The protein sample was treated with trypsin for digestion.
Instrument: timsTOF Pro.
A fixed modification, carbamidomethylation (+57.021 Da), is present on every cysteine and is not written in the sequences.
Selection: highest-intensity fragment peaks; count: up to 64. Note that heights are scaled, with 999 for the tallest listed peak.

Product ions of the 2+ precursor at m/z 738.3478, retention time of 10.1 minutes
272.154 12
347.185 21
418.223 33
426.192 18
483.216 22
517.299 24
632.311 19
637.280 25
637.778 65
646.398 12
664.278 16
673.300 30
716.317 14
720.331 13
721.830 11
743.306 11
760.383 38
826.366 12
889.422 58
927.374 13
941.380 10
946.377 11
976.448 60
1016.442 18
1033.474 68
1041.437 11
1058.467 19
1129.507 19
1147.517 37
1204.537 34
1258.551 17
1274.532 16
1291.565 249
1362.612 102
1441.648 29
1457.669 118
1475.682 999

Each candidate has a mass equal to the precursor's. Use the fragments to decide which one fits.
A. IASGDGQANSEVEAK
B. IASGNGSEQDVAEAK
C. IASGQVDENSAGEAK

Which one? B, IASGNGSEQDVAEAK. b and y ions that find a matching peak: 6 for A, 14 for B and 6 for C.

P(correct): 0.99
Ions assigned: 347.19 -> y3 +EAK; 418.22 -> y4 +A; 517.30 -> y5 +V; 760.38 -> y7 +QD; 889.42 -> y8 +E; 976.45 -> y9 +S; 1033.47 -> y10 +G; 1147.52 -> y11 +N; 1204.54 -> y12 +G; 1291.57 -> y13 +S; 1362.61 -> y14 +A; 272.15 -> b3 +IAS; 716.32 -> b8; 1058.47 -> b11 +QDV; 1129.51 -> b12 +A; 1258.55 -> b13 +E; 1016.44 -> y10-NH3; 1274.53 -> y13-NH3; 637.28 -> y13-H2O++; 637.78 -> y13-NH3++; 673.30 -> y14-NH3++; 426.19 -> b5-NH3; 483.22 -> b6-NH3; 826.37 -> b9-H2O; 941.38 -> b10-H2O; 1041.44 -> b11-NH3; 1475.68 -> precursor